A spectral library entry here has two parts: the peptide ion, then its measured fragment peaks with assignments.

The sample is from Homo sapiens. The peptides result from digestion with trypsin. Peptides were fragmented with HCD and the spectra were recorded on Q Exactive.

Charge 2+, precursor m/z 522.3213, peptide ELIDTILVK
<pre>
80.949[16];
82.945[4];
86.097[100] = L/I immonium;
91.058[12];
102.055[4] = a1;
107.967[11];
108.045[5];
120.004[5];
120.081[6];
130.086[6] = y1-NH3;
147.113[16] = y1;
149.045[8];
158.964[54];
167.055[25];
168.055[10];
169.052[11];
177.102[8];
197.129[19];
215.139[46] = a2;
223.063[14];
224.064[9];
225.124[8] = b2-H2O;
229.118[7];
240.096[4];
243.134[14] = b2;
246.182[12] = y2;
282.050[4];
299.062[33];
300.062[45];
300.918[42];
301.059[49];
301.140[7];
303.057[6];
304.888[8];
310.212[5];
312.156[7] = IDT-H2O internal;
322.901[8];
330.165[11] = IDT internal;
345.977[5];
346.973[9];
347.974[9];
359.265[14] = y3;
360.030[5];
361.027[7];
380.870[5];
386.872[8];
417.036[7];
418.035[16];
418.988[5];
443.250[15] = LIDT internal;
447.346[11];
472.348[5] = y4;
503.851[6];
536.272[4];
538.259[5];
542.316[5];
573.397[17] = y5;
637.322[5];
649.354[4];
670.411[7] = y6-H2O;
688.424[49] = y6;
713.432[5];
801.507[24] = y7;
841.423[6]
</pre>
How sure: confident

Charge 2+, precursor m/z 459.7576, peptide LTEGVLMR
<pre>
64.978[3];
70.066[2];
72.082[4] = V immonium;
74.061[5] = T immonium;
80.948[3];
82.946[1];
84.045[2] = E-H2O immonium;
84.081[1];
86.097[100] = L/I immonium;
91.058[1];
102.055[6] = E immonium;
107.967[14];
125.107[5];
129.102[3];
142.123[16];
147.113[1];
149.045[2];
152.107[7];
158.093[1] = y1-NH3;
158.964[26];
167.055[4];
169.133[7];
174.935[1];
175.119[12] = y1;
187.071[1] = EG internal;
187.144[40] = a2;
197.128[16] = b2-H2O;
203.102[7] = TE-CO internal;
213.086[3] = TE-H2O internal;
215.139[23] = b2;
221.085[1];
225.043[4];
231.098[8] = TE internal;
239.095[5];
286.140[1] = EGV internal;
288.119[2] = TEG internal;
289.133[3] = y2-NH3;
295.104[2];
299.062[5];
306.160[8] = y2;
326.170[3] = b3-H2O;
344.882[2];
353.217[1];
366.932[2];
374.922[2];
381.213[1];
394.210[2] = y7-H2O^2;
402.218[3] = y3-NH3;
414.846[1];
419.243[15] = y3;
441.818[2];
447.348[1];
450.751[1] = prec-H2O^2;
510.267[1];
518.313[5] = y4;
532.435[4];
575.333[43] = y5;
577.331[2];
686.365[6] = y6-H2O;
704.375[63] = y6;
761.394[1];
787.418[3] = y7-H2O;
805.423[28] = y7;
815.406[6]
</pre>
How sure: confident